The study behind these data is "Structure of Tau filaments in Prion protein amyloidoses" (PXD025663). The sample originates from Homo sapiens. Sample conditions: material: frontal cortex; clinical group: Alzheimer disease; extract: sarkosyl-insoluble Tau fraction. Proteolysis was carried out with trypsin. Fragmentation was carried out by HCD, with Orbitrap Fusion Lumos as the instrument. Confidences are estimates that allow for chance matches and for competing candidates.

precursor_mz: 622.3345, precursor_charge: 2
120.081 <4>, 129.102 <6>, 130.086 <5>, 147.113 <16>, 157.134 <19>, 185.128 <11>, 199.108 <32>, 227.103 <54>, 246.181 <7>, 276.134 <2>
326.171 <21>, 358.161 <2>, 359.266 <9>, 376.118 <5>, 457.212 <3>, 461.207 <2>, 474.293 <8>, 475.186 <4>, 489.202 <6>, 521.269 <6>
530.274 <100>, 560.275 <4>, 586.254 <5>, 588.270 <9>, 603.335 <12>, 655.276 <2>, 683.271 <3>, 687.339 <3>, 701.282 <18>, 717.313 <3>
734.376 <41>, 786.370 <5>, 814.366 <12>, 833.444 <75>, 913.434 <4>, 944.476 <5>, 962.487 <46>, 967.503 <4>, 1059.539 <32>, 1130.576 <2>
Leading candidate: LAPEVMEDLVK - almost certain, 99%
PTMs: none
Calculated mass: 1242.6530 Da
Mass error: +1.2 ppm
Share of listed intensity explained: 91%
Taxon: Homo sapiens
Observed mass: 1242.654 Da
Residues the ladder does not order: none
Marked peaks: y1-18 = 129.102, y1-17 = 130.086, y1 = 147.113, a2 = 157.134, b2 = 185.128, int. PE-28 = 199.108, int. PE = 227.103, y2 = 246.181, int. PEV = 326.171, int. EDL = 358.161, y3 = 359.266, int. MED = 376.118, int. PEVM = 457.212, y4 = 474.293, int. VMED = 475.186, int. EVME = 489.202, y9-18^2 = 521.269, y9^2 = 530.274, int. PEVME = 586.254, y5 = 603.335, int. PEVMED = 701.282, y6 = 734.376, y7 = 833.444, y8-18 = 944.476, y8 = 962.487, y9 = 1059.539, y10 = 1130.576